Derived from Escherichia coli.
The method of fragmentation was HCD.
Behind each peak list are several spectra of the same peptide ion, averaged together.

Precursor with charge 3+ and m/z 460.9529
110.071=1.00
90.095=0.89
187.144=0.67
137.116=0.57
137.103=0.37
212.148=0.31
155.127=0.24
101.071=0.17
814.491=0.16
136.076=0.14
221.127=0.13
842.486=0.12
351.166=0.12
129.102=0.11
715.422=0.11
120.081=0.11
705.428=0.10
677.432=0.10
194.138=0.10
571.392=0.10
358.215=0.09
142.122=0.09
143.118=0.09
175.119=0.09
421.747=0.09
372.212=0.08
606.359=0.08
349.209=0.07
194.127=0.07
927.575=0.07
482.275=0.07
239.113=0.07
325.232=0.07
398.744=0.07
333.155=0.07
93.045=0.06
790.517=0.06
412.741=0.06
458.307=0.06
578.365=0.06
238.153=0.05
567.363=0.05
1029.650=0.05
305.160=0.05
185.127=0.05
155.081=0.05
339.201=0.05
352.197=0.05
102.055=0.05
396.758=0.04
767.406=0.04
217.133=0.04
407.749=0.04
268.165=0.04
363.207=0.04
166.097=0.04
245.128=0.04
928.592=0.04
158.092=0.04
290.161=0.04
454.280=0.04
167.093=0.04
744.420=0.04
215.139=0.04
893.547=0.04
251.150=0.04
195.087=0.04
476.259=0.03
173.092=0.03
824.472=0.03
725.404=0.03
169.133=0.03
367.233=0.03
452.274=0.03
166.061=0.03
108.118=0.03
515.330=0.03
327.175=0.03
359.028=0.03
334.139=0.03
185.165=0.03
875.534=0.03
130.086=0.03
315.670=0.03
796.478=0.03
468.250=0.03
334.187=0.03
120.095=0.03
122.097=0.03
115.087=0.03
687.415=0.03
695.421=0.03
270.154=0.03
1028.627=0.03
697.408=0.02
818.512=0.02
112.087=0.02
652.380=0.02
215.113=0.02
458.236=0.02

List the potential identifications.
TIHTAR[+10.0083]PGIVIGK[+8.0142]
ID confidence: 0.99

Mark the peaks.
| m/z | ion |
|---|---|
| 155.127 | y1 |
| 212.148 | y2 |
| 325.232 | y3 |
| 1029.650 | y10 |
| 515.330 | y10(2+) |
| 215.139 | b2 |
| 352.197 | b3 |
| 137.116 | y1-H2O |
| 194.138 | y2-H2O |
| 334.187 | b3-H2O |
| 187.144 | a2 |
| 268.165 | internal PGI |
| 339.201 | internal TAR[+10.0083] |
| 367.233 | internal PGIV |
| 476.259 | internal HTAR[+10.0083] |
| 110.071 | imm. H |

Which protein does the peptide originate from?
Small ribosomal subunit protein uS3 (rpsC, P0A7V3), residues 67 to 79.

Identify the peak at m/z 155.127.
It is y1 at m/z 155.127: the last residue (K), charge 1+.

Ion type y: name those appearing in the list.
y1, y2, y3 and y10.

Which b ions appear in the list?
b2 and b3.